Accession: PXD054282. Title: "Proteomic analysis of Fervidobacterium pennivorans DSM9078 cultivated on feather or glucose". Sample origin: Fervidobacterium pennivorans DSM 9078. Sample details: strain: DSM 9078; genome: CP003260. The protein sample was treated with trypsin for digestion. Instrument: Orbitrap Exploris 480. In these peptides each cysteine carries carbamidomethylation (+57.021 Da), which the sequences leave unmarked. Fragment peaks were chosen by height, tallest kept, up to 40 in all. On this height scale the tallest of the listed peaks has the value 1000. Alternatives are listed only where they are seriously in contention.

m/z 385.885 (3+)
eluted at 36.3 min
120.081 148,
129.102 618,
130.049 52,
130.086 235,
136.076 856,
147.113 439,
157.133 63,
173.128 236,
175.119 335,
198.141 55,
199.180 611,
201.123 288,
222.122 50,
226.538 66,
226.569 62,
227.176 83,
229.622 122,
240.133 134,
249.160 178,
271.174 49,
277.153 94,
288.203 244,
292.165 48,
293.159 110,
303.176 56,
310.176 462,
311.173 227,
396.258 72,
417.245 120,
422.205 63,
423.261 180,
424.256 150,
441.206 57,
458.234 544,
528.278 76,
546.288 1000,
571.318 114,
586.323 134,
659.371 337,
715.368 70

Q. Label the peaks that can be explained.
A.
147.113 → y1
310.176 → y2
423.261 → y3
586.323 → y4
715.368 → y5
129.102 → y1-H2O
130.086 → y1-NH3
292.165 → y2-H2O
240.133 → b2-NH3
120.081 → b2-H2O(2+)
311.173 → b3-NH3
424.256 → b4-NH3
277.153 → b5-NH3(2+)
136.076 → immonium Y

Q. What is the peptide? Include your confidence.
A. QKALEYLYK - 99%

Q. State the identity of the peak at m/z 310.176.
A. m/z 310.176 is assigned as y2, that is, the last 2 residues (YK), charge 1+.

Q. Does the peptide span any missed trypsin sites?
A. The missed-cleavage count is 1, with no cut after K2.

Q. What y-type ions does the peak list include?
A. y1, y2, y3, y4 and y5.

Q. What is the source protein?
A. PpiC domain-containing protein (Ferpe_1477, H9UDF3), residues 401 to 409.